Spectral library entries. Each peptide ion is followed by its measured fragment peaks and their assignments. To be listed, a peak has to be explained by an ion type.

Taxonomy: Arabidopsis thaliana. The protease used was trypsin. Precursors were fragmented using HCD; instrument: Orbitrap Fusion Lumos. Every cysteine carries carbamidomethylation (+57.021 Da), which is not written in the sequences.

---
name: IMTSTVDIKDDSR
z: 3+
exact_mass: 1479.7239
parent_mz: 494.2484
masses: [158.093, 217.138, 245.131, 262.152, 310.656, 316.152, 367.197, 377.179, 474.246, 492.210, 524.771, 568.285, 618.813, 619.314, 620.306, 684.331, 684.835, 733.395, 848.419, 947.488, 1048.534, 1135.564]
heights: [185, 901, 146, 1000, 108, 137, 121, 162, 144, 243, 148, 215, 128, 150, 488, 73, 99, 320, 714, 381, 220, 141]
annotation: ["y1-NH3", "a2", "b2", "y2", "y5++", "int TVD", "y6++", "y3", "y8++", "y4", "y9++", "y10++", "y11++", "y11++ 13C", "y5", "y12++", "y12++ 13C", "y6", "y7", "y8", "y9", "y10"]
Reliability: 0.99

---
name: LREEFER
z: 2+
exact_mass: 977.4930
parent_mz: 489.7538
masses: [112.087, 120.081, 158.092, 175.118, 253.166, 270.195, 371.235, 424.696, 433.212, 451.229, 481.240, 500.283, 528.283, 580.271, 675.347, 709.316, 776.393, 804.388, 848.381]
heights: [162, 150, 197, 1000, 315, 67, 72, 136, 117, 171, 334, 128, 428, 197, 244, 483, 283, 404, 199]
annotation: ["R-NH3 immonium", "F immonium", "y1-NH3", "y1", "b2-NH3", "b2", "a3", "y6-NH3++", "y6++", "y3", "precursor-NH3++", "a4", "b4", "y4", "b5", "y5", "a6", "b6", "y6-NH3"]
Reliability: 0.99

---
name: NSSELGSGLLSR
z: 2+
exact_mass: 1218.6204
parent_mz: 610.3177
masses: [174.087, 175.119, 185.055, 202.082, 262.150, 271.104, 289.112, 375.234, 400.145, 418.155, 545.342, 632.371, 689.393, 802.478, 931.519, 1018.550]
heights: [188, 120, 54, 365, 77, 127, 61, 88, 113, 55, 113, 175, 1000, 566, 213, 440]
annotation: ["a2", "y1", "b2-NH3", "b2", "y2", "b3-H2O", "b3", "y3", "b4-H2O", "b4", "y5", "y6", "y7", "y8", "y9", "y10"]
Reliability: 0.99